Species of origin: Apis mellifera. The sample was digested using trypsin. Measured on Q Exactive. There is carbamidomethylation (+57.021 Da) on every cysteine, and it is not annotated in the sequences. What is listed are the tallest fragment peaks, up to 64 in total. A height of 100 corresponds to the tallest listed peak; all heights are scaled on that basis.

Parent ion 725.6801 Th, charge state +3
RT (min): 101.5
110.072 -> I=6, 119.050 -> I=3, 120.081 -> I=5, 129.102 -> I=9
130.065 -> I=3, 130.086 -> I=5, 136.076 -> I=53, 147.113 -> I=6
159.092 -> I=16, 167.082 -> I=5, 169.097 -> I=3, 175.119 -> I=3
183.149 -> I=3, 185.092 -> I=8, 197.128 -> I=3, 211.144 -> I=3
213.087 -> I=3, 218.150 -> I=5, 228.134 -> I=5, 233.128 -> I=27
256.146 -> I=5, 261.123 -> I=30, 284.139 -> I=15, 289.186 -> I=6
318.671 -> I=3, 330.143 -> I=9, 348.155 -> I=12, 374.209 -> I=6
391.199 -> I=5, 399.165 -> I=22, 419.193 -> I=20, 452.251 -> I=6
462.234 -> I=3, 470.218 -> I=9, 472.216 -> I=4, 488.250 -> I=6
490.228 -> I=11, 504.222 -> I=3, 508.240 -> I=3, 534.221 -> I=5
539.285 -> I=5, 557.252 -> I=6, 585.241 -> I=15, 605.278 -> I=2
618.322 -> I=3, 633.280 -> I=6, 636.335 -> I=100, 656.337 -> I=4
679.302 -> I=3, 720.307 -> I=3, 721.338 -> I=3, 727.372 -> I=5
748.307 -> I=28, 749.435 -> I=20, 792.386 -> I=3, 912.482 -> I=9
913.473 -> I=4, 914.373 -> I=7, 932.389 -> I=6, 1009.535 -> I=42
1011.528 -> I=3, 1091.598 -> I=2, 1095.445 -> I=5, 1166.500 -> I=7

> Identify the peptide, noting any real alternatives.
* DPWWYPSYAPYIPSYAAK [very strong, 99%]

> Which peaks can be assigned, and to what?
129.10 y1-H2O
130.09 y1-NH3
136.08 imm Y
147.11 y1
159.09 imm W
169.10 AP internal
183.15 IP-CO internal
185.09 a2
211.14 IP internal
213.09 b2
218.15 y2
233.13 YP-CO internal
256.15 PW-CO internal
261.12 YP internal
284.14 PW internal
289.19 y3
318.67 y6²⁺
330.14 YPS-H2O internal
348.16 YPS internal
374.21 PYI internal
399.17 b3
419.19 PSYA internal
452.25 y4
470.22 PWW internal
490.23 PSYAA internal
539.29 y5
557.25 a4
585.24 b4
618.32 y6-H2O
633.28 PWWY internal
636.34 y6
748.31 b5
912.48 y8
914.37 b7-H2O
932.39 b7
1009.54 y9
1095.45 b8
1166.50 b9

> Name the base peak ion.
The peak at m/z 636.335 belongs to y6, i.e. the last 6 residues (PSYAAK), charge 1+.

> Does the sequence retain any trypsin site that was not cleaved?
Zero.

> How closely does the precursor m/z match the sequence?
The mass error is +1.6 ppm, as the calculated m/z is 725.6789.